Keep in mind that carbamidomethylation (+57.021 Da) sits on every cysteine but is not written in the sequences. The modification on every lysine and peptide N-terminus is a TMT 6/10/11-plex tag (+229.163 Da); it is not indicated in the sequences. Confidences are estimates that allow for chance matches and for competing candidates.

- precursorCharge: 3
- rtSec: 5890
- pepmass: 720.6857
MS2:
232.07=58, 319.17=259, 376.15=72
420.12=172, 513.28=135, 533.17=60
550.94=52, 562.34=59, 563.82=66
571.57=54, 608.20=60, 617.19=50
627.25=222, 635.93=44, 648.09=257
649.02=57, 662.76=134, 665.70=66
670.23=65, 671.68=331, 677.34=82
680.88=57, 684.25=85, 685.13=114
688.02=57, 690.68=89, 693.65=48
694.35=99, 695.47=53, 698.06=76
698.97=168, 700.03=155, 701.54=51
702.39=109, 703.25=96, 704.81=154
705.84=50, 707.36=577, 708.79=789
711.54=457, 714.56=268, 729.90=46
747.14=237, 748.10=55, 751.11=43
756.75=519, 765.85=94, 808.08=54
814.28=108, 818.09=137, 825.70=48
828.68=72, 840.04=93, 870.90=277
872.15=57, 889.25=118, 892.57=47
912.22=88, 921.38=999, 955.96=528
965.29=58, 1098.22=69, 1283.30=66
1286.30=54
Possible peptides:
1) NAFDYSGGTEAAVDLTSGR: 0.99
Modifications: only the fixed ones; Explained intensity: 59%; Bond coverage: 12 of 18; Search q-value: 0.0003; Protein: Protein piccolo (Pclo, Q9QYX7); Taxon: Mus musculus; Observed mass: 2159.035 Da
Ions assigned: 232.07 = y2, 319.17 = y3, 420.12 = y4, 533.17 = y5, 648.09 = y6, 747.14 = y7, 818.09 = y8, 889.25 = y9, 617.19 = y13++, 677.34 = b4, 840.04 = b5, 571.57 = b9++, 671.68 = b11++, 707.36 = b12++, 756.75 = b13++, 814.28 = b14++, 870.90 = b15++, 921.38 = b16++, 608.20 = y13-H2O++, 627.25 = b10-H2O++, 662.76 = b11-H2O++, 912.22 = b16-H2O++, 955.96 = b17-H2O++, 714.56 = prec-H2O+++, 649.02 = y6 isotope, 748.10 = y7 isotope

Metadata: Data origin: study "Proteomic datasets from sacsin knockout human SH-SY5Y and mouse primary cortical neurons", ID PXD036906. The sample was taken from Mus musculus. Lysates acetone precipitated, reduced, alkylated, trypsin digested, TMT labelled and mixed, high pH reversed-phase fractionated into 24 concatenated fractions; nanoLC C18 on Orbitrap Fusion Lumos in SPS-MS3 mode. Proteins were proteolysed with trypsin. Frag. method: CID. Fragments were measured at unit resolution, so match them within 0.5 m/z.